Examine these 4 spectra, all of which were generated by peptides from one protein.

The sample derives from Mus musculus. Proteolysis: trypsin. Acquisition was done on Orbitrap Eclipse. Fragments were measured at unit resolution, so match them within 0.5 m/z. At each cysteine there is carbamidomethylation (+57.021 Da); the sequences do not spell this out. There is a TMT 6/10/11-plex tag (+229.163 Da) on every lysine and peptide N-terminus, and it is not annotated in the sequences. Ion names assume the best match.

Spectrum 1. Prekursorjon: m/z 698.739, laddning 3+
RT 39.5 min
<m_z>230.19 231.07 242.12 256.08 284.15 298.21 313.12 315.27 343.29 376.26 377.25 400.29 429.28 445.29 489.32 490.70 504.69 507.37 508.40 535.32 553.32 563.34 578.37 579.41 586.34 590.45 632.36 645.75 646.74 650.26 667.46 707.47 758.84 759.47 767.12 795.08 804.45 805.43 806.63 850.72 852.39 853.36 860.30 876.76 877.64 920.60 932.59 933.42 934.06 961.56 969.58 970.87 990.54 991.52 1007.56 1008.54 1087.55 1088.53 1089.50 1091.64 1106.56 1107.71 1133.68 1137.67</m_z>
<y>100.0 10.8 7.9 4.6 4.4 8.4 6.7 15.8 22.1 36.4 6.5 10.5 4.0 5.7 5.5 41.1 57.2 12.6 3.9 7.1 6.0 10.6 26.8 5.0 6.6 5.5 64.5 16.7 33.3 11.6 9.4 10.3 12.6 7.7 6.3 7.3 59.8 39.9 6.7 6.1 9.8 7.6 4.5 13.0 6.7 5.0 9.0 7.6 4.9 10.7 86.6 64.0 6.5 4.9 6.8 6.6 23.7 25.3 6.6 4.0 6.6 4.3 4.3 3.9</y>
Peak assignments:
376.26: y1
507.37: y2
578.37: y3
707.47: y4
804.45: y5
990.54: y6
1087.55: y7
876.76: y11^2
343.29: b1
400.29: b2
563.34: b3
650.26: b4
1007.56: b5
504.69: b5^2
645.75: b7^2
758.84: b9^2
489.32: y2-H2O
632.36: b4-H2O
315.27: a1
377.25: y1 13C
508.40: y2 13C
579.41: y3 13C
805.43: y5 13C
991.52: y6 13C
Interpretation: LGYSKPWPEAMK (0.99)

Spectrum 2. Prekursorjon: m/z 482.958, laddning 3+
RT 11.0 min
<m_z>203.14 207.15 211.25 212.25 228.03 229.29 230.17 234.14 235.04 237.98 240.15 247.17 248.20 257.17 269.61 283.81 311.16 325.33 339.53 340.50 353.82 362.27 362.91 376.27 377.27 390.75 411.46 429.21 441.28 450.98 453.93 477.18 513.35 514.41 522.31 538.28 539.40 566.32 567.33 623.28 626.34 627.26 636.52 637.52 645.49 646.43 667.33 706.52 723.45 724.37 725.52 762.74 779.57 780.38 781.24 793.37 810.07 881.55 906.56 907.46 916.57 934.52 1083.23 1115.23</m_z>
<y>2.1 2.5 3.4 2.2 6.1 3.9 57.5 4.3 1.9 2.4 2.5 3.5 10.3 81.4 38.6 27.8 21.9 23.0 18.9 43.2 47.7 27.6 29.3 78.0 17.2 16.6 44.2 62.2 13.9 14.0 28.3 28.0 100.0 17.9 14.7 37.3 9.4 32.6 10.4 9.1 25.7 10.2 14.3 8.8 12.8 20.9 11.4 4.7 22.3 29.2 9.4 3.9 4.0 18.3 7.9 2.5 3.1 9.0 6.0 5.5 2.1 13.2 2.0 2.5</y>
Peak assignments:
376.27: y1
513.35: y2
257.17: y2^2
626.34: y3
723.45: y4
362.27: y4^2
780.38: y5
390.75: y5^2
881.55: y6
441.28: y6^2
340.50: y7^3
538.28: y8^2
429.21: b3
566.32: b4
283.81: b4^2
667.33: b5
724.37: b6
362.91: b6^2
411.46: b7^2
934.52: b8
706.52: y4-NH3
325.33: b5-H2O^2
353.82: b6-H2O^2
916.57: b8-H2O
477.18: parent-H2O^3
377.27: y1 13C
514.41: y2 13C
567.33: b4 13C
627.26: y3 13C
725.52: b6 13C
781.24: y5 13C
Interpretation: AAGHTGPLHK (0.99)

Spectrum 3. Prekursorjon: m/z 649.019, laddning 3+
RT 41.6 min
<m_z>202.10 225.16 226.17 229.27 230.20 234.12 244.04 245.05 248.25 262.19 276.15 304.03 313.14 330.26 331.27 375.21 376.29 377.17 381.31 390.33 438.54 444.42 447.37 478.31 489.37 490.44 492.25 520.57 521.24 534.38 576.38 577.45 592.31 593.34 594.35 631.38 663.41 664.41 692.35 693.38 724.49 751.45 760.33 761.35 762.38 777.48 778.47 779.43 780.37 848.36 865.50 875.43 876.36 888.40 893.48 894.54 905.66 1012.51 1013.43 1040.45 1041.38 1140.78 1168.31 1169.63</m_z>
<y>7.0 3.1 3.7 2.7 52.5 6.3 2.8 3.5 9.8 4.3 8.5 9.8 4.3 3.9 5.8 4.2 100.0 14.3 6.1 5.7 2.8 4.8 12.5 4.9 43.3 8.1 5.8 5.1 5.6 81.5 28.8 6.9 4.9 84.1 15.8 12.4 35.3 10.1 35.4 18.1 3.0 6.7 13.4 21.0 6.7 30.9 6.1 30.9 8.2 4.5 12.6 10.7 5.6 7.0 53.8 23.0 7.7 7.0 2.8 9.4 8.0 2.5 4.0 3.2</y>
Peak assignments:
376.29: y1
489.37: y2
576.38: y3
663.41: y4
777.48: y5
905.66: y6
331.27: b1
478.31: b2
593.34: b3
692.35: b4
779.43: b5
893.48: b6
447.37: b6^2
1040.45: b7
761.35: b5-H2O
875.43: b6-H2O
751.45: a5
865.50: a6
377.17: y1 13C
490.44: y2 13C
577.45: y3 13C
594.35: b3 13C
693.38: b4 13C
762.38: b5-H2O 13C
778.47: y5 13C
780.37: b5 13C
876.36: b6-H2O 13C
894.54: b6 13C
Interpretation: TFDVSNFQNSSIK (0.99)

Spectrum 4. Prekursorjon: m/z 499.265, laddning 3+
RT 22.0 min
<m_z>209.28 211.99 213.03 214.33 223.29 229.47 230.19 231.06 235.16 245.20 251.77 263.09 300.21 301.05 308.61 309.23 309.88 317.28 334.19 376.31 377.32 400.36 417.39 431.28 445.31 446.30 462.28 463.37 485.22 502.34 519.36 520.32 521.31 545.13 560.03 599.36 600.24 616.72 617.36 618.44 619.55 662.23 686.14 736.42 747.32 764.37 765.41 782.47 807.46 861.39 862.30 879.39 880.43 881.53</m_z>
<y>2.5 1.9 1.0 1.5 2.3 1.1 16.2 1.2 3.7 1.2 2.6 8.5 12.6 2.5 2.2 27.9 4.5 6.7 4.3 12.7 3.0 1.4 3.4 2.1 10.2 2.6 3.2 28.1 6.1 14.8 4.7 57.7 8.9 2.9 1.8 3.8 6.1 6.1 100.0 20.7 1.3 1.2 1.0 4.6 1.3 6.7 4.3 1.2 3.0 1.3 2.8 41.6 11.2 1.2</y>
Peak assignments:
376.31: y1
463.37: y2
520.32: y3
317.28: b1
445.31: b2
502.34: b3
764.37: b5
879.39: b6
485.22: b3-NH3
417.39: a2
309.23: y4^2 or b4^2
617.36: b4 or y4
377.32: y1 13C
521.31: y3 13C
880.43: b6 13C
Interpretation: SQGDFDPGSK (0.99)

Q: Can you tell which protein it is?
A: Angiotensin-converting enzyme (Ace, P09470).

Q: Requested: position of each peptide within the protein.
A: TFDVSNFQNSSIK (711-723), SQGDFDPGSK (1112-1121), AAGHTGPLHK (1150-1159), LGYSKPWPEAMK (1178-1189).

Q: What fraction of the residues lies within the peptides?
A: Of the 1312 residues in the protein, the peptides cover 45, or 3%.